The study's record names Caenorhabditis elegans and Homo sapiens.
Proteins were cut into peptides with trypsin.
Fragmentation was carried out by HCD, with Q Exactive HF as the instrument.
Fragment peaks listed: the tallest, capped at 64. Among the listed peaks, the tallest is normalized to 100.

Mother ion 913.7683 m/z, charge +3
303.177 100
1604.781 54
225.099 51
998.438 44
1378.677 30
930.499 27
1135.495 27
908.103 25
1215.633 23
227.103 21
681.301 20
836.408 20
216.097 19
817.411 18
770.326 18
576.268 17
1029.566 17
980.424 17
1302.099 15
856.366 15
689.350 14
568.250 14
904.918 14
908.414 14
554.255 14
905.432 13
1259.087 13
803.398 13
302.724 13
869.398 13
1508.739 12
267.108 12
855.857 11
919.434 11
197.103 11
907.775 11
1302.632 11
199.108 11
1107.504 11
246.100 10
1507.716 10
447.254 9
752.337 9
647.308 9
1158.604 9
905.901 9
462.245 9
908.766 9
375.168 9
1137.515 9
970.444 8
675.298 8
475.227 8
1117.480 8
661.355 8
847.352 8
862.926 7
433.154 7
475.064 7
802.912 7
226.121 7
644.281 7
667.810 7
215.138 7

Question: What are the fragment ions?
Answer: 303.177 = y2 | 475.227 = y4 | 576.268 = y5 | 689.350 = y6 | 817.411 = y7 | 930.499 = y8 | 1029.566 = y9 | 1158.604 = y10 | 1215.633 = y11 | 1378.677 = y12 | 1507.716 = y13 | 1604.781 = y14 | 802.912 = y14^2 | 225.099 = b2 | 770.326 = b7 | 869.398 = b8 | 998.438 = b9 | 1135.495 = b10 | 568.250 = b10^2 | 681.301 = b12^2 | 855.857 = b15^2 | 862.926 = y15-17^2 | 980.424 = b9-18 | 1117.480 = b10-18 | 847.352 = b15-17^2 | 197.103 = a2 | 970.444 = a9 | 1107.504 = a10 | 907.775 = prec-18^3 | 908.103 = prec-17^3 | 199.108 = internal PE-28 | 215.138 = internal TI | 227.103 = internal PE | 267.108 = internal EH | 675.298 = internal PEYGEV | 856.366 = b15^2 M+1

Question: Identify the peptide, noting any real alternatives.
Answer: HSC(cam)NGTIVEHPEYGEVIQLTGDQR (secure)